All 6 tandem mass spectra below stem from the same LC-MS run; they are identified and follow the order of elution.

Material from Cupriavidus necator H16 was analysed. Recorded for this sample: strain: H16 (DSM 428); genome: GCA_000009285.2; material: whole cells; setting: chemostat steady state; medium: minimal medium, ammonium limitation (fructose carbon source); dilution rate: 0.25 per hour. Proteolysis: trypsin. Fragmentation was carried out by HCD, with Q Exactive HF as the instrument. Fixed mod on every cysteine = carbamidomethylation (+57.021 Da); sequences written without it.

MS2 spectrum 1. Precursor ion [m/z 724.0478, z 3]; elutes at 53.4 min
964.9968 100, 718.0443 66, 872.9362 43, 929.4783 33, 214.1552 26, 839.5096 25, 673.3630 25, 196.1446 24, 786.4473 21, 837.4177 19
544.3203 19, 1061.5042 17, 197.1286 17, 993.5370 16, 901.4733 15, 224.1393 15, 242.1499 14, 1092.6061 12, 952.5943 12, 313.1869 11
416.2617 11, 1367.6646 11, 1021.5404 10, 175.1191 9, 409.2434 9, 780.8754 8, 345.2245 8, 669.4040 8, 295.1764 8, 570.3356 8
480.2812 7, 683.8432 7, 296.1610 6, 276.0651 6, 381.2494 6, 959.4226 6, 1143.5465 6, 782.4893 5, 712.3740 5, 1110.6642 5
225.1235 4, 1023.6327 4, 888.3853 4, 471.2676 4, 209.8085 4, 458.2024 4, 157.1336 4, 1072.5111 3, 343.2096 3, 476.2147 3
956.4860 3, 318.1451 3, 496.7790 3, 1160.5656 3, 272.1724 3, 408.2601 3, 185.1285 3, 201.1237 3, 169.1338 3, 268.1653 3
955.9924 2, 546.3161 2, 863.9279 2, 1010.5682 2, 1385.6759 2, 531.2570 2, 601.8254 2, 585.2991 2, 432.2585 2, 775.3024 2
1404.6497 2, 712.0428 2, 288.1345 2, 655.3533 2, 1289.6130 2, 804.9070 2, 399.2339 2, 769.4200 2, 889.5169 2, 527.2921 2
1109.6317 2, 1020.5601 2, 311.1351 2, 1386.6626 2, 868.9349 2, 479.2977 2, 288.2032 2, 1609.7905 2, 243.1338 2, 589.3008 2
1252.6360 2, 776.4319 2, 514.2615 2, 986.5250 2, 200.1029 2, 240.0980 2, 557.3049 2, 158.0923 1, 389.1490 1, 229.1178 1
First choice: QLALAIRDEVCDLEQAGIR - almost certain, 99%
Calculated mass: 2169.1212 Da; Precursor mass error: +0.2 ppm; Protein: 5-methyltetrahydropteroyltriglutamate--homocysteine methyltransferase (metE, Q0K0V6); Organism: Cupriavidus necator
Annotation:
LA-CO internal: 157.1336
y1-NH3: 158.0923
y1: 175.1191
LA internal: 185.1285
QA internal: 200.1029
EV-CO internal: 201.1237
a2: 214.1552
b2-H2O: 224.1393
b2-NH3: 225.1235
EV internal: 229.1178
b2: 242.1499
LE internal: 243.1338
CD internal: 276.0651
y2: 288.2032
b3-H2O: 295.1764
b3-NH3: 296.1610
b3: 313.1869
y3: 345.2245
EVC internal: 389.1490
y4-NH3: 399.2339
b4-H2O: 408.2601
b4-NH3: 409.2434
y4: 416.2617
b8-H2O^2+: 432.2585
b5-H2O: 479.2977
b5-NH3: 480.2812
b9-H2O^2+: 496.7790
IRDE internal: 514.2615
y5-NH3: 527.2921
y9^2+: 531.2570
y5: 544.3203
b10-H2O^2+: 546.3161
y6-H2O: 655.3533
y6: 673.3630
b12-H2O^2+: 683.8432
precursor-H2O^3+: 718.0443
y7-NH3: 769.4200
y13^2+: 780.8754
y7: 786.4473
b14-H2O^2+: 804.9070
y14^2+: 837.4177
y15-H2O^2+: 863.9279
b15-H2O^2+: 868.9349
y15^2+: 872.9362
y8: 901.4733
y16^2+: 929.4783
y17-H2O^2+: 955.9924
y17-NH3^2+: 956.4860
y17^2+: 964.9968
b9-NH3: 993.5370
b9: 1010.5682
y18^2+: 1021.5404
y9: 1061.5042
b10-NH3: 1092.6061
b10: 1109.6317
y10-NH3: 1143.5465
y10: 1160.5656
b11-NH3: 1252.6360
y11: 1289.6130
b12-NH3: 1367.6646
y12: 1404.6497
b14-NH3: 1609.7905

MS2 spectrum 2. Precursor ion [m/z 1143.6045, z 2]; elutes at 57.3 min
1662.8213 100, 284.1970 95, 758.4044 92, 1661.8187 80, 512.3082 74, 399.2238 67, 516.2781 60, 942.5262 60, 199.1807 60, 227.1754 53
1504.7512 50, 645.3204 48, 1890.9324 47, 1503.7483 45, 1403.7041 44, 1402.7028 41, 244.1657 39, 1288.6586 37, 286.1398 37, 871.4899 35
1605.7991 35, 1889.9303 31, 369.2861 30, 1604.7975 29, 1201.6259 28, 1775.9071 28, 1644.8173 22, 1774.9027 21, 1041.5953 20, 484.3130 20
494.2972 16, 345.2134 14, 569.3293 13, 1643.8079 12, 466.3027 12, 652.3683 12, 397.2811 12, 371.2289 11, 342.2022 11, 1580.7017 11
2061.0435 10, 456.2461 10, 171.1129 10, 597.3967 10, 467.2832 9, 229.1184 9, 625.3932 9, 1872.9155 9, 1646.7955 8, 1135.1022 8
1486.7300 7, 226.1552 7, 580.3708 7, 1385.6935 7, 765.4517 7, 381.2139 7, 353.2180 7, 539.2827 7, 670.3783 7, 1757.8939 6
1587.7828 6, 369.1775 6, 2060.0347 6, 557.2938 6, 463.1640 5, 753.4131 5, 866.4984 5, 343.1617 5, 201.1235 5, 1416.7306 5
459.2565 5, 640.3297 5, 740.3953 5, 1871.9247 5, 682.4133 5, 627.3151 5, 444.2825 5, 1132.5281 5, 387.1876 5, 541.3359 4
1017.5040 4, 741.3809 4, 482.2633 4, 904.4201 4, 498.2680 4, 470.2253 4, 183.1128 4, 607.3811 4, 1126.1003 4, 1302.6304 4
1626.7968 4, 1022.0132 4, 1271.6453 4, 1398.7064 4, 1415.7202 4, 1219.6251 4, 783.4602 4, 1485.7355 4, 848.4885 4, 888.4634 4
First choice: IIGIDLGTTNSCVAILEGNTPK - almost certain, 99%
Calculated mass: 2285.1937 Da; Precursor mass error: +0.3 ppm; Protein: Chaperone protein DnaK (dnaK, Q0K757); Organism: Cupriavidus necator
Annotation:
IG internal: 171.1129
a2: 199.1807
ID-CO internal: 201.1235
y2-H2O: 226.1552
b2: 227.1754
ID internal: 229.1184
y2: 244.1657
b3: 284.1970
GID internal: 286.1398
IDL internal: 342.2022
y3: 345.2134
a4: 369.2861
DLGT internal: 387.1876
b4: 397.2811
IGID internal: 399.2238
y4: 459.2565
TNSC internal: 463.1640
a5: 484.3130
b5-H2O: 494.2972
y5-H2O: 498.2680
b5: 512.3082
y5: 516.2781
a6: 597.3967
b6-H2O: 607.3811
b6: 625.3932
y6-H2O: 627.3151
y6: 645.3204
b7: 682.4133
y7-H2O: 740.3953
y7-NH3: 741.3809
y7: 758.4044
b8-H2O: 765.4517
b8: 783.4602
b9-H2O: 866.4984
y8: 871.4899
y9: 942.5262
y20-NH3^2+: 1022.0132
y10: 1041.5953
precursor-NH3^2+: 1135.1022
y11: 1201.6259
y12: 1288.6586
b14-NH3: 1398.7064
y13: 1402.7028
y13 isotope: 1403.7041
b14: 1415.7202
b14 isotope: 1416.7306
y14-H2O: 1485.7355
y14-NH3: 1486.7300
y14: 1503.7483
y14 isotope: 1504.7512
y15-NH3: 1587.7828
y15: 1604.7975
y15 isotope: 1605.7991
y16-H2O: 1643.8079
y16-H2O isotope: 1644.8173
y16: 1661.8187
y16 isotope: 1662.8213
y17: 1774.9027
y17 isotope: 1775.9071
y18-H2O: 1871.9247
y18-NH3: 1872.9155
y18: 1889.9303
y18 isotope: 1890.9324
y20: 2060.0347
y20 isotope: 2061.0435

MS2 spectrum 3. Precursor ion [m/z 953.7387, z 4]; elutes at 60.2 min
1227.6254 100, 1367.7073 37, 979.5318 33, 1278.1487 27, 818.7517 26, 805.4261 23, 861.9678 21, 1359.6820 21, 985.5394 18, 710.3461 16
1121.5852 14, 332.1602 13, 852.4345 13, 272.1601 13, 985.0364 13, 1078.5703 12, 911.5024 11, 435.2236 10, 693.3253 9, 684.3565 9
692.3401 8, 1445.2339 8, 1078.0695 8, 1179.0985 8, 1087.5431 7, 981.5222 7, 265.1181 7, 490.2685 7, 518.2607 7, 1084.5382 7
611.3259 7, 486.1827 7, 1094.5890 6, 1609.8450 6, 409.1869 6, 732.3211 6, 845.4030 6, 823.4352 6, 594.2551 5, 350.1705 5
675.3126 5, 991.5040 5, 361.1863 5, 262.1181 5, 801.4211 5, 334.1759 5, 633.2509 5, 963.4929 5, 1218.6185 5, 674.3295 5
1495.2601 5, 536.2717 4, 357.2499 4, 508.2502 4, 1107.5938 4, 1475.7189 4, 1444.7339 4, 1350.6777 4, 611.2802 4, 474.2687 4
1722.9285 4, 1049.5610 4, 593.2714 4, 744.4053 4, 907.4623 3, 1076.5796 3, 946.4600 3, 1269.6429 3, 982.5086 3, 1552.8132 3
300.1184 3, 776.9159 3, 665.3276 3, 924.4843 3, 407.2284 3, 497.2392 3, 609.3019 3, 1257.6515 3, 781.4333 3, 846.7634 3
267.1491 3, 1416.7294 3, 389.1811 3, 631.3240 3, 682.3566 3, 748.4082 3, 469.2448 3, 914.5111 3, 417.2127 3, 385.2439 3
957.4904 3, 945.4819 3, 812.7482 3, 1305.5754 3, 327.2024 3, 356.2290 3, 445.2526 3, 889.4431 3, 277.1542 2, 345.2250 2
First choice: TTFFNVITGLYTPDSGEFVLGGKPYQPTAVHEVAR - almost certain, 99%
Calculated mass: 3810.9257 Da; Precursor mass error: -0.0 ppm; Protein: ABC transporter ATP-binding protein (livG2, Q0K7B9); Organism: Cupriavidus necator
Annotation:
FN internal: 262.1181
YT internal: 265.1181
ITG internal: 272.1601
LY internal: 277.1542
PDS internal: 300.1184
NVI internal: 327.2024
b3-H2O: 332.1602
GLY internal: 334.1759
y3: 345.2250
b3: 350.1705
LGGK internal: 356.2290
FNV internal: 361.1863
ITGL internal: 385.2439
PYQ internal: 389.1811
FFN internal: 409.1869
TGLY internal: 435.2236
a4: 469.2448
y4: 474.2687
PDSGE internal: 486.1827
y9^2+: 490.2685
b4: 497.2392
b5-H2O: 593.2714
b5-NH3: 594.2551
b5: 611.2802
y5: 611.3259
PDSGEF internal: 633.2509
a6: 682.3566
y12^2+: 684.3565
b6-H2O: 692.3401
b6-NH3: 693.3253
b6: 710.3461
y13^2+: 748.4082
y14^2+: 776.9159
y7: 781.4333
y15^2+: 805.4261
y23^3+: 818.7517
b7: 823.4352
y24^3+: 852.4345
y16^2+: 861.9678
b8-NH3: 907.4623
y17^2+: 911.5024
b8: 924.4843
y27^3+: 963.4929
y9: 979.5318
y18^2+: 985.0364
y18^2+ isotope: 985.5394
y19^2+: 1049.5610
b10-H2O: 1076.5796
y20^2+: 1078.0695
y20^2+ isotope: 1078.5703
b10: 1094.5890
y10: 1107.5938
y21^2+: 1121.5852
y22^2+: 1179.0985
y23-H2O^2+: 1218.6185
y23^2+: 1227.6254
b11: 1257.6515
y24-NH3^2+: 1269.6429
y24^2+: 1278.1487
y12-NH3: 1350.6777
y25^2+: 1359.6820
y12: 1367.7073
y27^2+: 1444.7339
y27^2+ isotope: 1445.2339
y28^2+: 1495.2601
y14: 1552.8132
y15: 1609.8450
y16: 1722.9285

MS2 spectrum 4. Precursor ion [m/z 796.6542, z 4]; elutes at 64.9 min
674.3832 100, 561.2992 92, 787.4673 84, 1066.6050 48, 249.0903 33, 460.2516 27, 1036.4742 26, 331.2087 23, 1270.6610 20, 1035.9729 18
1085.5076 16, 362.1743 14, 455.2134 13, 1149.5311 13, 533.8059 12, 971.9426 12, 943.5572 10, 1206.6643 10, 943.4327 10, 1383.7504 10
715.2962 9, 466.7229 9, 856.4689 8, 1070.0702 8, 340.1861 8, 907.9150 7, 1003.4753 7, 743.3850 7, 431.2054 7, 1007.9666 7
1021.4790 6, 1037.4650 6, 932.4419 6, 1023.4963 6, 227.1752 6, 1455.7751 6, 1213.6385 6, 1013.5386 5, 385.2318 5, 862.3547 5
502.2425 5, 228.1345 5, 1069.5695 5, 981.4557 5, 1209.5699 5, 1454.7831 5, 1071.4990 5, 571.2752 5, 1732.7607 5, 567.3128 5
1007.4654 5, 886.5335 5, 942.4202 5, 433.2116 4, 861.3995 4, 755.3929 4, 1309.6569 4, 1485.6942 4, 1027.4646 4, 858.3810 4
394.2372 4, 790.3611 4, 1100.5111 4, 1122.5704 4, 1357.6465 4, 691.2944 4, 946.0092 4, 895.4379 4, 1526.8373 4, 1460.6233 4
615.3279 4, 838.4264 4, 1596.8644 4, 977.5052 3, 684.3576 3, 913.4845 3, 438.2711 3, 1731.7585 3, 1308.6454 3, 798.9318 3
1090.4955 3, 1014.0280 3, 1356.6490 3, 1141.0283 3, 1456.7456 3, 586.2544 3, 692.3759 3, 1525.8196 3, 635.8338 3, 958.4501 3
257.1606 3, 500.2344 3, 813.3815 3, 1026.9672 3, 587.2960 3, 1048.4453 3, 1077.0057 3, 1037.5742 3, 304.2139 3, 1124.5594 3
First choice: AGVPLEDMEFWQFHPTGVAGAGVLITEGVR - almost certain, 99%
Calculated mass: 3182.5859 Da; Precursor mass error: +0.6 ppm; Protein: Succinate dehydrogenase flavoprotein subunit (sdhA, Q0K8F9); Organism: Cupriavidus necator
Annotation:
LI internal: 227.1752
b3: 228.1345
y2-NH3: 257.1606
y3: 331.2087
PLE internal: 340.1861
y7-H2O^2+: 385.2318
y7^2+: 394.2372
b5: 438.2711
PLED internal: 455.2134
y4: 460.2516
y5: 561.2992
b6: 567.3128
PLEDM internal: 586.2544
y6: 674.3832
PLEDME internal: 715.2962
y7: 787.4673
b8: 813.3815
y8: 886.5335
b9: 942.4202
b16^2+: 943.4327
y9: 943.5572
y19-H2O^2+: 946.0092
b17^2+: 971.9426
b18^2+: 1021.4790
b20^2+: 1085.5076
b22-NH3^2+: 1141.0283
b22^2+: 1149.5311

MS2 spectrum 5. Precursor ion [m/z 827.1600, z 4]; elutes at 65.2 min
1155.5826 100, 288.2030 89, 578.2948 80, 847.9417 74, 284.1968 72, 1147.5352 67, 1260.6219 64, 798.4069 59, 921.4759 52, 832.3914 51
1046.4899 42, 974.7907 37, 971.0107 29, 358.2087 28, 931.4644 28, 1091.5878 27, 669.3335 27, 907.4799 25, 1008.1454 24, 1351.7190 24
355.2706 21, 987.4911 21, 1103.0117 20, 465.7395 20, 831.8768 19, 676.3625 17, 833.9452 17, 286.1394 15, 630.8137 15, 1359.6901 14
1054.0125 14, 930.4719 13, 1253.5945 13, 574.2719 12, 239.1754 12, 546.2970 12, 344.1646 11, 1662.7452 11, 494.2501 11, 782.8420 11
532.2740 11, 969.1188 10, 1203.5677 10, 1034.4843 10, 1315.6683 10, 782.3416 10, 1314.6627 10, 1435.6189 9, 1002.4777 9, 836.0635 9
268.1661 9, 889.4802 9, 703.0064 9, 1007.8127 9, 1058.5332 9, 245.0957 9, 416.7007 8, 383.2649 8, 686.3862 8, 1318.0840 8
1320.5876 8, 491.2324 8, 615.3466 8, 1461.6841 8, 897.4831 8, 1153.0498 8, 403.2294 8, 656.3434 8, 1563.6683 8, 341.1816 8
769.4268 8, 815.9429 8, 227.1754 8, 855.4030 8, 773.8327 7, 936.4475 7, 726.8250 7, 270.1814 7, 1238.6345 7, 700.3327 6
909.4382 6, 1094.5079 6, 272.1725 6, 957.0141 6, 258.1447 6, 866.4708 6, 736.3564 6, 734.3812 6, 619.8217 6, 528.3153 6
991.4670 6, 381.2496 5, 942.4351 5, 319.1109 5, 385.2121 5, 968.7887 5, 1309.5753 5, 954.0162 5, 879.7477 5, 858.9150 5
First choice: LGVVNGLM[Oxidation]TTVHSYTNDQVLTDVYHEDLR - almost certain, 99%
Calculated mass: 3304.6034 Da; Precursor mass error: +2.3 ppm; Protein: Glyceraldehyde-3-phosphate dehydrogenase, plasmid (cbbGP, P50322); Organism: Cupriavidus necator
Annotation:
b3: 270.1814
y2: 288.2030
y3: 403.2294
y6^2+: 416.7007
y4: 532.2740
y9^2+: 574.2719
y10^2+: 630.8137
y5: 669.3335
y6: 832.3914
y21^3+: 836.0635
y14^2+: 858.9150
y15^2+: 909.4382
y7: 931.4644
y17^2+: 1034.4843
y8: 1046.4899
y18-NH3^2+: 1094.5079
y18^2+: 1103.0117
y9: 1147.5352
y21^2+: 1253.5945
y10: 1260.6219
y11: 1359.6901

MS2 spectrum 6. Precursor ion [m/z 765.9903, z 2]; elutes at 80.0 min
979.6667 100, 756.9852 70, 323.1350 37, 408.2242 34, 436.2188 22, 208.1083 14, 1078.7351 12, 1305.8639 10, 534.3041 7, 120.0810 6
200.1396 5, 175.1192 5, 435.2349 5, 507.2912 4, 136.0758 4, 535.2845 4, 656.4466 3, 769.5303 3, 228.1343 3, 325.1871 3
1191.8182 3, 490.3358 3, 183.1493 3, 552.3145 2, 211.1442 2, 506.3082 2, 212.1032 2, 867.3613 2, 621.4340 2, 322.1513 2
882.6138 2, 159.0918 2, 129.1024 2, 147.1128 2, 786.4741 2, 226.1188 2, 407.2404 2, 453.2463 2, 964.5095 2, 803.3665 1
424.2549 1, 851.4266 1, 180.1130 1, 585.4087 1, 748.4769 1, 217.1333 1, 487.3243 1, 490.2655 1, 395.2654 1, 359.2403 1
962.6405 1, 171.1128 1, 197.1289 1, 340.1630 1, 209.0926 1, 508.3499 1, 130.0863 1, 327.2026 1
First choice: QPNLVPLLALLLAR - almost certain, 99%
Calculated mass: 1529.9657 Da; Precursor mass error: +0.2 ppm
Annotation:
y1: 175.1192
PL-CO internal: 183.1493
VP internal: 197.1289
NL-CO internal: 200.1396
b2-H2O: 208.1083
b2-NH3: 209.0926
PL internal: 211.1442
PN internal: 212.1032
b2: 226.1188
NL internal: 228.1343
b3-H2O: 322.1513
b3-NH3: 323.1350
PNL internal: 325.1871
NLV internal: 327.2026
b3: 340.1630
y3: 359.2403
PLLA internal: 395.2654
PNLV internal: 424.2549
b4-H2O: 435.2349
b4-NH3: 436.2188
b4: 453.2463
y9^2+: 490.3358
PLLAL internal: 508.3499
b5-H2O: 534.3041
b5-NH3: 535.2845
b5: 552.3145
y5: 585.4087
PLLALL internal: 621.4340
y6: 656.4466
precursor-H2O^2+: 756.9852
y7: 769.5303
y8: 882.6138
y9-NH3: 962.6405
y9: 979.6667
y10: 1078.7351
y11: 1191.8182
y12: 1305.8639